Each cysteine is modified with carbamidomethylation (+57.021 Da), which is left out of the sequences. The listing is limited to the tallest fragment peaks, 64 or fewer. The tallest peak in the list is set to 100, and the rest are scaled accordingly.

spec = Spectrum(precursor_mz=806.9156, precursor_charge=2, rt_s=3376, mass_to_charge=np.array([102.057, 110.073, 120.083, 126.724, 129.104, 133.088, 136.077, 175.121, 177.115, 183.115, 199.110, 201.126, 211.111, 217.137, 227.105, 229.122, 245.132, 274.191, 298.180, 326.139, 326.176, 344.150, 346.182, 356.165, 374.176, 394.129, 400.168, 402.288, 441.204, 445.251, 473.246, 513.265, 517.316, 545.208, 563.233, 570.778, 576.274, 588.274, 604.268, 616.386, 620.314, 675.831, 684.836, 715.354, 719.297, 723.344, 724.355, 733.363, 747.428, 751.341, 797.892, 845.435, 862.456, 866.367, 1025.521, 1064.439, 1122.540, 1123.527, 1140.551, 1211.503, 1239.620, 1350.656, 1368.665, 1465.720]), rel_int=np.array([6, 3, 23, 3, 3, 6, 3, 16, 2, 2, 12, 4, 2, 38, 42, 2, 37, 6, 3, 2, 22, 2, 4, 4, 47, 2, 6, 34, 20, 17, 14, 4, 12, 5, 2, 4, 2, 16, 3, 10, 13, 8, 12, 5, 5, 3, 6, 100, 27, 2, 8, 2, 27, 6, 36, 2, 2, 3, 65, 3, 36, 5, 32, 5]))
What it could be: {"MIEVYSN[+0.9840]PLFDGVK": "25%", "other": "75%"}
Precursor neutral mass: 1611.817 Da
Ions assigned: 120.083: imm. F | 136.077: imm. Y | 217.137: a2 | 245.132: b2 | 346.182: a3 | 356.165: b3-H2O | 374.176: b3 | 473.246: b4 | 570.778: y10²⁺ | 620.314: y11²⁺ | 675.831: y12-H2O²⁺ | 684.836: y12²⁺ | 723.344: b6 | 797.892: prec-H2O²⁺ | 1122.540: y10-H2O | 1123.527: y10-NH3 | 1140.551: y10 | 1239.620: y11 | 1350.656: y12-H2O | 1368.665: y12

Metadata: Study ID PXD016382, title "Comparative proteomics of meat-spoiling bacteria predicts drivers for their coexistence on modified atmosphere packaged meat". The digesting enzyme was trypsin. Instrument: Q Exactive HF-X; fragmentation: HCD.